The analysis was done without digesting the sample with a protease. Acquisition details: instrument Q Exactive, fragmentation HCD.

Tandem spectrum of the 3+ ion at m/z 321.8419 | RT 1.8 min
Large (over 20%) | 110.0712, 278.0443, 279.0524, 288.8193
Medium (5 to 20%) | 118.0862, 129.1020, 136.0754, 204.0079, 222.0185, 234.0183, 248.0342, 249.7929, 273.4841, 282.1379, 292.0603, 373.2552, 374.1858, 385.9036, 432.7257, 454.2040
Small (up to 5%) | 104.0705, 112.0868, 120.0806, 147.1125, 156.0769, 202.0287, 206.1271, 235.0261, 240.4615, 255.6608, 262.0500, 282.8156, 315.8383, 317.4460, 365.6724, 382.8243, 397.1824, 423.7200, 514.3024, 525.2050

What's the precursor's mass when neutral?
962.504 Da, calculated as (m/z − 1.00728) × 3.

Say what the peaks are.
- 118.0862: y1
- 373.2552: y3
- 255.6608: y4^2
- 454.2040: b4
- 374.1858: b6^2
- 423.7200: b7^2
- 365.6724: b6-NH3^2
- 315.8383: precursor-H2O^3
- 110.0712: immonium H
- 112.0868: immonium R-NH3

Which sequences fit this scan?
[Gln->pyro-Glu]-QRADHRVV
Estimated confidence: almost certain, 99%